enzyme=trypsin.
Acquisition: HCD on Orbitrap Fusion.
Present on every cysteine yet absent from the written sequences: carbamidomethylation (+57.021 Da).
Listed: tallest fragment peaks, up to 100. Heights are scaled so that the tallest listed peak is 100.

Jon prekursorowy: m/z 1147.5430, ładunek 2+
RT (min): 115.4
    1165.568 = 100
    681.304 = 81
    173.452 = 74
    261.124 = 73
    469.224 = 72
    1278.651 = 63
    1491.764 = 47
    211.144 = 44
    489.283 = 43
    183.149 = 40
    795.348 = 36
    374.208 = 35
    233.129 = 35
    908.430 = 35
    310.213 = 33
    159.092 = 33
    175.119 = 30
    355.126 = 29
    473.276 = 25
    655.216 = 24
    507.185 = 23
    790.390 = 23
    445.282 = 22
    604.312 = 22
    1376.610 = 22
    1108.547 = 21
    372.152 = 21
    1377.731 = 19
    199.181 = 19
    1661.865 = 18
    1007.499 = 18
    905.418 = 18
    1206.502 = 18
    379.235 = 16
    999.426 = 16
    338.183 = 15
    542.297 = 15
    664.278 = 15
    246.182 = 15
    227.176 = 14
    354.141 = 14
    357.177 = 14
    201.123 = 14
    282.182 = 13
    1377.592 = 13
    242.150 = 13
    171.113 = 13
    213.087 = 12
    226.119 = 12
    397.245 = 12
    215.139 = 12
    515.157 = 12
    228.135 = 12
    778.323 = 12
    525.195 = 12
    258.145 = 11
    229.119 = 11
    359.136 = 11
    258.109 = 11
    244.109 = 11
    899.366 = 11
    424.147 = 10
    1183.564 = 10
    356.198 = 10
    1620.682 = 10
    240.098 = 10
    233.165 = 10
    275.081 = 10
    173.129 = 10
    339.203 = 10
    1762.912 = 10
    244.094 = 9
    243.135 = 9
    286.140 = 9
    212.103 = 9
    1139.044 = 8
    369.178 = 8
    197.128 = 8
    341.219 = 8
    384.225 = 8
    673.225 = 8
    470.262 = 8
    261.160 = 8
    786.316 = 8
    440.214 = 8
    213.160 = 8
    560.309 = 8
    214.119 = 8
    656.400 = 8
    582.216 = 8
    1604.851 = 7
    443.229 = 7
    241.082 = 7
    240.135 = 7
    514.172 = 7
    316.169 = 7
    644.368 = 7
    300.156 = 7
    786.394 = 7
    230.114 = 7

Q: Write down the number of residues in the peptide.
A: Residues: 20.

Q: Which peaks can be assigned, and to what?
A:
m/z 171.113: GI internal
m/z 173.129: TV-CO internal
m/z 175.119: y1
m/z 201.123: TV internal
m/z 212.103: NP internal
m/z 213.087: PD internal
m/z 213.160: VL internal
m/z 214.119: NV internal
m/z 228.135: IN internal
m/z 230.114: a2
m/z 240.098: b2-H2O
m/z 240.135: GTV-H2O internal
m/z 241.082: b2-NH3
m/z 244.094: EN internal
m/z 258.109: b2
m/z 258.145: GTV internal
m/z 275.081: NC internal
m/z 338.183: y2
m/z 354.141: b3-H2O
m/z 355.126: b3-NH3
m/z 372.152: b3
m/z 384.225: GINV internal
m/z 440.214: LNPD internal
m/z 469.224: y3
m/z 514.172: b4-H2O
m/z 515.157: b4-NH3
m/z 664.278: y5-NH3
m/z 673.225: b6-NH3
m/z 681.304: y5
m/z 778.323: y6-NH3
m/z 786.316: b7-NH3
m/z 795.348: y6
m/z 899.366: b8-H2O
m/z 908.430: y7
m/z 999.426: b9-NH3
m/z 1007.499: y8
m/z 1108.547: y9
m/z 1139.044: p-NH3^2
m/z 1165.568: y10
m/z 1278.651: y11
m/z 1377.731: y12
m/z 1491.764: y13
m/z 1604.851: y14
m/z 1661.865: y15
m/z 1762.912: y16

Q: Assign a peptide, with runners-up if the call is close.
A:
  QENCTGINVLGTVLNPDMYR (strong, 90%)
Probable second peptide in the scan: YPIVSIEDGLGEDDWDGWVK [z=2] - y2 246.182, b2 261.124, b3 374.208, b4 473.276, y4 489.283, b5 560.309, y5 604.312, y6 790.390, y7 905.418, y10 1206.502, y12 1376.610, y14 1620.682